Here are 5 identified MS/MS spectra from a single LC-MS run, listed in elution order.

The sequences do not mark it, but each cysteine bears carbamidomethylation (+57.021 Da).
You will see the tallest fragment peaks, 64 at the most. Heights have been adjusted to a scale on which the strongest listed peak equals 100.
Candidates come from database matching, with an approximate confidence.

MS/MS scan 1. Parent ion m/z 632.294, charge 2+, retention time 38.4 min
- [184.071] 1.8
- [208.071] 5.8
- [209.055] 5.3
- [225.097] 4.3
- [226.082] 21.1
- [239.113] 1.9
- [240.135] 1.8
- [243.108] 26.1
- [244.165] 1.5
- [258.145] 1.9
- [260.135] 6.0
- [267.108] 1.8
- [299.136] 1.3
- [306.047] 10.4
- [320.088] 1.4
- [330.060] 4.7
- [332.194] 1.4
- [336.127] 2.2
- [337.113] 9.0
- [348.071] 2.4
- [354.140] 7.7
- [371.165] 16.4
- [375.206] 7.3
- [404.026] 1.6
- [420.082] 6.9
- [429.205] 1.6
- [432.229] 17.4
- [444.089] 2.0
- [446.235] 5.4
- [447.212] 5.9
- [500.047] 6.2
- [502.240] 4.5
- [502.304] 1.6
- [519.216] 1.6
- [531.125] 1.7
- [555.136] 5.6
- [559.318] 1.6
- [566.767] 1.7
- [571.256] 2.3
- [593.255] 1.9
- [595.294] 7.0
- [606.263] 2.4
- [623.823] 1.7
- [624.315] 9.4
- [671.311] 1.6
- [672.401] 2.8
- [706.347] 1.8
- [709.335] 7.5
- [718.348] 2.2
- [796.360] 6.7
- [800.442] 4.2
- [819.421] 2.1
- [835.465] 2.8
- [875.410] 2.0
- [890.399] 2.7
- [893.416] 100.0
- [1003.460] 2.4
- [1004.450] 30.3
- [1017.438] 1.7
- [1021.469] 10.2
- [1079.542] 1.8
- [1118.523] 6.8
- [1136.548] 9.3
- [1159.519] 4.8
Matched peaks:
ion	m/z
y(8)+	893.416
y(9)-NH3+	1004.450
b(2)+	243.108
b(2)-NH3+	226.082
y(4)+	432.229
b(3)+	371.165
y(9)+	1021.469
b(3)-NH3+	354.140
y(6)+	709.335
y(3)+	375.206
y(5)+	595.294
y(7)+	796.360
y(8)++	447.212
y(9)-H2O++	502.240
b(2)-H2O+	225.097
y(9)-H2O+	1003.460
y(8)-H2O+	875.410
y(10)-NH3++	566.767
internal PSNYG	519.216
internal PSN	299.136
Proposed peptide: NQQPSNYGPMK
Posterior probability: 99%
Alternatives: none close
Calculated mass: 1262.5714 Da | Bonds covered: 7 of 10

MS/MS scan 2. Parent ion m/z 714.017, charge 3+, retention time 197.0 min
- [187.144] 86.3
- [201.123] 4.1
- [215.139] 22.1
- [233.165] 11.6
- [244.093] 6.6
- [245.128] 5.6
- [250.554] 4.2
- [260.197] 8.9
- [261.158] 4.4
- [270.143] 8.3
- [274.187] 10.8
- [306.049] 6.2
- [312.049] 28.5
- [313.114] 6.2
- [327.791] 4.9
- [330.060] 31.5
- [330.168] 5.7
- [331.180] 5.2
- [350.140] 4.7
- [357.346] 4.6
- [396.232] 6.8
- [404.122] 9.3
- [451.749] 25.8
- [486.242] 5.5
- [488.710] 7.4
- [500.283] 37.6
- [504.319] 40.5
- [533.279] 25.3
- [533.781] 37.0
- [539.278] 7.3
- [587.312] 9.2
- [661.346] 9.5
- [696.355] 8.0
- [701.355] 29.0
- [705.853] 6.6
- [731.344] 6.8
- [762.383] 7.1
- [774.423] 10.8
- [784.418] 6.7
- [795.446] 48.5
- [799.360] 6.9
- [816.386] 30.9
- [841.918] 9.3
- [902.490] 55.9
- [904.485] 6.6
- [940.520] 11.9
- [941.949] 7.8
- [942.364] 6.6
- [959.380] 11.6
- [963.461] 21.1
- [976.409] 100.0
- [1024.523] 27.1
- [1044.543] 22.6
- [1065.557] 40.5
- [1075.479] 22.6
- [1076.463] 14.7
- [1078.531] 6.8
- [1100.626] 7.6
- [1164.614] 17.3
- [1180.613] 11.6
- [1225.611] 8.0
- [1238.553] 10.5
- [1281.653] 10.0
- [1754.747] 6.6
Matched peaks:
ion	m/z
y(8)+	976.409
b(7)+	902.490
b(8)+	1065.557
y(4)+	500.283
y(7)+	816.386
y(6)+	701.355
b(7)++	451.749
b(8)++	533.279
y(9)+	1075.479
b(9)+	1164.614
y(8)-NH3+	959.380
a(2)+	233.165
y(2)+	274.187
b(6)+	774.423
y(10)+	1238.553
b(5)+	661.346
y(5)+	587.312
b(9)-CH4SO+	1100.626
y(8)++	488.710
y(7)-NH3+	799.360
y(12)-H2O++	731.344
b(5)++	331.180
b(2)+	261.158
Proposed peptide: FLRPM[Oxidation]LQYVCDNSPEVR
Posterior probability: 99%
Alternatives: none close
Calculated mass: 2139.0241 Da | Bonds covered: 11 of 16

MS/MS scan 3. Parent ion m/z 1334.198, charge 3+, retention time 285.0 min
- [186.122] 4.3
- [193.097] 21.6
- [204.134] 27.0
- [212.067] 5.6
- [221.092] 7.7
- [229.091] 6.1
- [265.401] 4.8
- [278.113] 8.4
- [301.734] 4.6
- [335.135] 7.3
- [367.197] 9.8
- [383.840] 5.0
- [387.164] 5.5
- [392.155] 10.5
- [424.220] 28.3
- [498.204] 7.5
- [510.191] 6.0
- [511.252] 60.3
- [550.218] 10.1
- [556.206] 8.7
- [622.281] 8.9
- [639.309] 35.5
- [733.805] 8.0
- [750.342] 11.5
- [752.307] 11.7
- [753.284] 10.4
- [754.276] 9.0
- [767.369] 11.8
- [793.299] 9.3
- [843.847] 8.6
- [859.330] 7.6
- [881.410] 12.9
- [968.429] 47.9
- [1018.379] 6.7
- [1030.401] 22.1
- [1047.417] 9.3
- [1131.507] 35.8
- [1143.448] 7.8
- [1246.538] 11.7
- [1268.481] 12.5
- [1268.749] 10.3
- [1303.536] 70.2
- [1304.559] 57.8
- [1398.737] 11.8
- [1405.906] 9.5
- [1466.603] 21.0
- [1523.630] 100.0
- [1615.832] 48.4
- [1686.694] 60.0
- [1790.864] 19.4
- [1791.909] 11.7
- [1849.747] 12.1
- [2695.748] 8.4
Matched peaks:
ion	m/z
y(14)+	1523.630
y(12)+	1303.536
y(5)+	511.252
y(15)+	1686.694
y(9)+	968.429
y(10)+	1131.507
y(6)+	639.309
y(4)+	424.220
y(2)+	204.134
b(10)-NH3+	1030.401
a(2)+	193.097
y(13)+	1466.603
y(8)+	881.410
y(16)+	1849.747
y(7)+	767.369
b(7)-H2O+	752.307
y(11)+	1246.538
y(7)-NH3+	750.342
internal YNN	392.155
b(7)-NH3+	753.284
b(5)+	550.218
y(3)+	367.197
b(10)+	1047.417
y(6)-NH3+	622.281
y(15)++	843.847
internal YN	278.113
y(13)++	733.805
b(12)-H2O+	1143.448
b(2)+	221.092
b(3)+	335.135
internal NN	229.091
internal NSQG	387.164
y(2)-H2O+	186.122
Proposed peptide: GYNSQGYGGYGGYDYTGYNNYYGYGDYSNQQSGYGK
Posterior probability: 99%
Alternatives: none close
Calculated mass: 3999.5833 Da | Bonds covered: 19 of 35

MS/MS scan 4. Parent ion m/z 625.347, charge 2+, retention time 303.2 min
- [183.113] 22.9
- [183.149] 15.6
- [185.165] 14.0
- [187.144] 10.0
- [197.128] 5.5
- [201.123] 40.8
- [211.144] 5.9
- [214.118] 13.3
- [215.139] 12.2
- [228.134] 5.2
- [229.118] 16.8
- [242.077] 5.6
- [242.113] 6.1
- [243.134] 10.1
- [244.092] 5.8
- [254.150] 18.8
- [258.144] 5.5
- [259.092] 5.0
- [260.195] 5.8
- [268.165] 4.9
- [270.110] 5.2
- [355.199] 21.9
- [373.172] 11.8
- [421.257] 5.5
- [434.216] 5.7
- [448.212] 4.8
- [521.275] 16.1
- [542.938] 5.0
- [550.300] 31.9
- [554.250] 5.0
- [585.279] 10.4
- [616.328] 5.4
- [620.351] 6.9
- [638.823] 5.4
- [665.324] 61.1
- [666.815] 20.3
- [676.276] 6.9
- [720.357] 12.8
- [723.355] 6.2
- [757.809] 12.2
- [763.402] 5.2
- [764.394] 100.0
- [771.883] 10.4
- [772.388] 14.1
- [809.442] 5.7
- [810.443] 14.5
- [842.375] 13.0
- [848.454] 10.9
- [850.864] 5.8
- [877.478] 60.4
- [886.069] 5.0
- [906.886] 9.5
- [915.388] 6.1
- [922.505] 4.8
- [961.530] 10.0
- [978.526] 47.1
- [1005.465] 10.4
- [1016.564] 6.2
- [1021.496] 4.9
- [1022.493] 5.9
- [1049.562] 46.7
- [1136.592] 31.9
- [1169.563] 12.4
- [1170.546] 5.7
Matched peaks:
ion	m/z
y(6)+	764.394
y(5)+	665.324
y(7)+	877.478
y(8)+	978.526
y(9)+	1049.562
b(2)+	201.123
y(4)+	550.300
y(10)+	1136.592
b(2)-H2O+	183.113
b(4)-H2O+	355.199
b(3)-H2O+	254.150
internal EV	229.118
internal TL	215.139
internal TL-CO	187.144
y(3)+	421.257
internal TL-H2O	197.128
Proposed peptide: LSATLVDEVFR
Posterior probability: 99%
Alternatives: none close
Calculated mass: 1248.6714 Da | Bonds covered: 8 of 10

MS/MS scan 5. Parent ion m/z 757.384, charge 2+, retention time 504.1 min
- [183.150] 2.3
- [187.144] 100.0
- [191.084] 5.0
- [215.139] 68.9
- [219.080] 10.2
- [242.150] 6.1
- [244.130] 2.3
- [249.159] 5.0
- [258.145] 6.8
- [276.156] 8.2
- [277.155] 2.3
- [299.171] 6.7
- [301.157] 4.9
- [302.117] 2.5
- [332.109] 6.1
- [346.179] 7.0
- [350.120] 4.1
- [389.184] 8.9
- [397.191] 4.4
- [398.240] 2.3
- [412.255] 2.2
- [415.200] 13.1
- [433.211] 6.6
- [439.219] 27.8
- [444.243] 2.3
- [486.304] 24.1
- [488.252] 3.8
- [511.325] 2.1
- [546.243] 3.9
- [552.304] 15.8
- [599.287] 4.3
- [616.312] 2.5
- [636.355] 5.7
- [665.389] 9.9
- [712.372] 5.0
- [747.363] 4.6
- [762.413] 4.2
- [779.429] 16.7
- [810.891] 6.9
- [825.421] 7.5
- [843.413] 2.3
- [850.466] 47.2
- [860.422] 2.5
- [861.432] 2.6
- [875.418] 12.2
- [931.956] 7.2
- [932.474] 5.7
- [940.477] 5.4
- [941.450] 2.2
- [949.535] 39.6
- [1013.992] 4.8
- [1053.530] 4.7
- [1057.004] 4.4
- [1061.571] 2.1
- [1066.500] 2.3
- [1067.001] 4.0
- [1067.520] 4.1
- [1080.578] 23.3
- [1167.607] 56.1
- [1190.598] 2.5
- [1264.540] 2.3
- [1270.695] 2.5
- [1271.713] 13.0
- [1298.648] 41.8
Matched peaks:
ion	m/z
a(2)+	187.144
b(2)+	215.139
y(10)+	1167.607
y(7)+	850.466
y(11)+	1298.648
y(8)+	949.535
y(3)+	439.219
y(9)+	1080.578
y(6)+	779.429
y(4)+	552.304
b(4)-H2O+	415.200
internal MS	219.080
y(5)+	665.389
internal SMVA	389.184
y(2)+	276.156
b(3)+	346.179
y(2)-H2O+	258.145
internal ANL	299.171
b(4)+	433.211
internal MSM-H2O	332.109
internal LY-CO	249.159
internal MS-CO	191.084
internal MSM	350.120
b(5)-H2O+	546.243
internal LY	277.155
internal VANL	398.240
internal ANLL	412.255
Proposed peptide: TLMSMVANLLYEK via the M+1 peak
Posterior probability: 90%
Alternatives: none close
Calculated mass: 1511.7728 Da | Bonds covered: 10 of 12

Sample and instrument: Species: Homo sapiens. Recorded for this sample: material: cell lysate tryptic digest; method: 1D RP UHPLC-MS/MS, 600 min gradient. Acquired with HCD fragmentation.